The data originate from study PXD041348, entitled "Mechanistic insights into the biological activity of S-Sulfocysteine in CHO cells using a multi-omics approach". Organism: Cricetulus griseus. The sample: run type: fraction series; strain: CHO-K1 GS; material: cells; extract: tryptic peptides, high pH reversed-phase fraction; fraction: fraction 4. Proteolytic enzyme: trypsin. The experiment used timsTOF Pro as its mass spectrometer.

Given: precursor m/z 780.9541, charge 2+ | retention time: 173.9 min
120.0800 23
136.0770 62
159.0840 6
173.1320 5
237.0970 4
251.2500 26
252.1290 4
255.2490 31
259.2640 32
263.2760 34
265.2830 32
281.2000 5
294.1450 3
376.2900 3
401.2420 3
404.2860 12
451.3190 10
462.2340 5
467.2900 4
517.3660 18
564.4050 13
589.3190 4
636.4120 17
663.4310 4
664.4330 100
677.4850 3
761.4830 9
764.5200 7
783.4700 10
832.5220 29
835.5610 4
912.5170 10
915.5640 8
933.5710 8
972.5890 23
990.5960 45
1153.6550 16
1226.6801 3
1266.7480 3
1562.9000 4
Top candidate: (+304.21)-VLFPATGYLYL, probability 0.99
PTMs: a TMTpro tag on the N-terminus; Elemental formula: C72[13C]7H118N12[15N]2O18; Backbone bonds with an ion: 9 of 10; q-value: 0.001; Neutral mass: 1559.894 Da; Cleavage: one end was not made by the enzyme; Stretches of unproven order: Y10-L11
Interpreted peaks: 120.0800 is F immonium, 136.0770 is Y immonium, 376.2900 is a1, 404.2860 is b1, 517.3660 is b2, 664.4330 is b3, 761.4830 is b4, 832.5220 is b5, 915.5640 is b6-H2O, 933.5710 is b6, 972.5890 is b7-H2O, 990.5960 is b7, 1153.6550 is b8, 1266.7480 is b9